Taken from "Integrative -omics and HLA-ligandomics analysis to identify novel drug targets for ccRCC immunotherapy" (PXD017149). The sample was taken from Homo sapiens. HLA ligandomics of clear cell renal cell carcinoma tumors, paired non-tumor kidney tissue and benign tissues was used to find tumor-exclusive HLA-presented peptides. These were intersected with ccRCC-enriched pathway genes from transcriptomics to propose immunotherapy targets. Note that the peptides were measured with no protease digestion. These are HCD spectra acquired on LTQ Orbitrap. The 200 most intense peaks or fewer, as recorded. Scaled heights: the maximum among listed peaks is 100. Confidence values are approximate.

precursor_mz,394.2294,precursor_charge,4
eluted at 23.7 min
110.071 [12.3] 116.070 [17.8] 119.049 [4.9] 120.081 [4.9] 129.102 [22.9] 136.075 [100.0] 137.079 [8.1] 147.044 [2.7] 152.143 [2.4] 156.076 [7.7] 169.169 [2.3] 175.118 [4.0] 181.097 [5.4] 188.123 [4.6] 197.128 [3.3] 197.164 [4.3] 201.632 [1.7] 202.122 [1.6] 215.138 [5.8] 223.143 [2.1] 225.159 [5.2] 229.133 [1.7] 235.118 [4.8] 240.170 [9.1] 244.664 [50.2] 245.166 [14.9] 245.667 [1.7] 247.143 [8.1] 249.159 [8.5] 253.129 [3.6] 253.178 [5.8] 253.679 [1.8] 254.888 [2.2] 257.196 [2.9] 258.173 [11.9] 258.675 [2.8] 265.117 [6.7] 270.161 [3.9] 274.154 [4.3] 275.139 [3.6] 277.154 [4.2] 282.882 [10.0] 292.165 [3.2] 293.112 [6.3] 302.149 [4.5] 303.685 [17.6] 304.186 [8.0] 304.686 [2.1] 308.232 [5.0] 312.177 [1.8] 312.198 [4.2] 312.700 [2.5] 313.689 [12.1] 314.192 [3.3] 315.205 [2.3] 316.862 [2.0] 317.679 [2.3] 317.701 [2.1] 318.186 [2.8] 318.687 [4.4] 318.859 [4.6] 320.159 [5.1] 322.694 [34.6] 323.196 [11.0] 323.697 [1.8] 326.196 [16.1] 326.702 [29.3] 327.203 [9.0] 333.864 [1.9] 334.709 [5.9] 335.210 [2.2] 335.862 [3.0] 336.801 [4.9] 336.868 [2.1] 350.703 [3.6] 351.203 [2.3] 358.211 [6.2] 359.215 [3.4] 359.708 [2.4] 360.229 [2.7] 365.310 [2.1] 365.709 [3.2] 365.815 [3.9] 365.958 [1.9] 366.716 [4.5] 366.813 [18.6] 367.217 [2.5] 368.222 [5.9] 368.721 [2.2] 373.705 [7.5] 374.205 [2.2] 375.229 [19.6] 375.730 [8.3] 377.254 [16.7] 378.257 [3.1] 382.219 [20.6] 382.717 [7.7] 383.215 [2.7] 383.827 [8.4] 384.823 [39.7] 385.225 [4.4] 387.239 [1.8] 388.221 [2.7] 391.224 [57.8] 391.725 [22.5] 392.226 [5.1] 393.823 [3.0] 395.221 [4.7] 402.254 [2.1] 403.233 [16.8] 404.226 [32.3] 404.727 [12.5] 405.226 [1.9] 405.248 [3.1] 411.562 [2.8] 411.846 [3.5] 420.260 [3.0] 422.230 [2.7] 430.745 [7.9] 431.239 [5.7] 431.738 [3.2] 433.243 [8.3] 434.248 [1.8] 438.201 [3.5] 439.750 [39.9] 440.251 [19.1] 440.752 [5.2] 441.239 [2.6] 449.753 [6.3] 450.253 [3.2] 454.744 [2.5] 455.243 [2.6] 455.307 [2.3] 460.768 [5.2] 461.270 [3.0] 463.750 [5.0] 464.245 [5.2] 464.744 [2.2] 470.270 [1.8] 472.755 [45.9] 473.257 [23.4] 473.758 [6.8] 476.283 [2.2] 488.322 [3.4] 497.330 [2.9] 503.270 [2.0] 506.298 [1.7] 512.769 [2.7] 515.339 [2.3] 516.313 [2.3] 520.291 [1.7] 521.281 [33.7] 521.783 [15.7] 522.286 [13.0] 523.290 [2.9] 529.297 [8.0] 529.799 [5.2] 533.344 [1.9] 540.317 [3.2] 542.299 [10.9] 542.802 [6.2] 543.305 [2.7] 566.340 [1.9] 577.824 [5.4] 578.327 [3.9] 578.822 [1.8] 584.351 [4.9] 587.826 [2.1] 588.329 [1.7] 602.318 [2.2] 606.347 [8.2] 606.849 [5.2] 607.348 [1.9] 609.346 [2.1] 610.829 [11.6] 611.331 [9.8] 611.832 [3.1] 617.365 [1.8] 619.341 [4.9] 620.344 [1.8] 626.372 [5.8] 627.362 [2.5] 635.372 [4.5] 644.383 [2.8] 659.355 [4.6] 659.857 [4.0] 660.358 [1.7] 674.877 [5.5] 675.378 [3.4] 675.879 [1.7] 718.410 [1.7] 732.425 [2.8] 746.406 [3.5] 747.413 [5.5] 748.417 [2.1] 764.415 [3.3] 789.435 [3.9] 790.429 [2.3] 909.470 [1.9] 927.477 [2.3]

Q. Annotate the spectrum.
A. Imm-H = 110.071 | y1 = 116.070 | b2++ = 129.102 | Imm-Y = 136.075 | Imm-Y isotope = 137.079 | b3-NH3++ = 202.122 | y2-H2O = 235.118 | b2-NH3 = 240.170 | y2 = 253.129 | b2 = 257.196 | b4-H2O++ = 258.173 | b4-H2O++ isotope = 258.675 | y5++ = 318.687 | y6-NH3++ = 366.716 | y6-NH3++ isotope = 367.217 | y6++ = 375.229 | y6++ isotope = 375.730 | b3-NH3 = 403.233 | b6-H2O++ = 404.226 | b6-H2O++ isotope = 404.727 | b6-H2O++ 2nd isotope = 405.226 | int(KYL) = 405.248 | b3 = 420.260 | y7-H2O++ = 430.745 | y7-NH3++ = 431.239 | y7-NH3++ isotope = 431.738 | y7++ = 439.750 | y7++ isotope = 440.251 | y7++ 2nd isotope = 440.752 | b7-H2O++ = 460.768 | b7-H2O++ isotope = 461.270 | int(EIAR) = 470.270 | int(IARR) = 497.330 | y8-NH3++ = 512.769 | b4-NH3 = 516.313 | y8++ = 521.281 | y8++ isotope = 521.783 | y8++ 2nd isotope = 522.286 | b4 = 533.344 | y9++ = 577.824 | y9++ isotope = 578.327 | y5-NH3 = 619.341 | y5-NH3 isotope = 620.344 | y10++ = 659.355 | y10++ isotope = 659.857 | y10++ 2nd isotope = 660.358 | y6-NH3 = 732.425

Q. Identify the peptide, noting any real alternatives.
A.
#1 KKYLYEIARRHP: 99%

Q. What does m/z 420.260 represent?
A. m/z 420.260 represents b3, namely the first 3 residues (KKY), charge 1+.

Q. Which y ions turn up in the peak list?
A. y1, y2, y5, y6, y7, y8, y9 and y10.

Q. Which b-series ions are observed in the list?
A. b2, b3 and b4.

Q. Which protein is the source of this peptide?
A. Albumin (ALB, P02768), residues 160 to 171.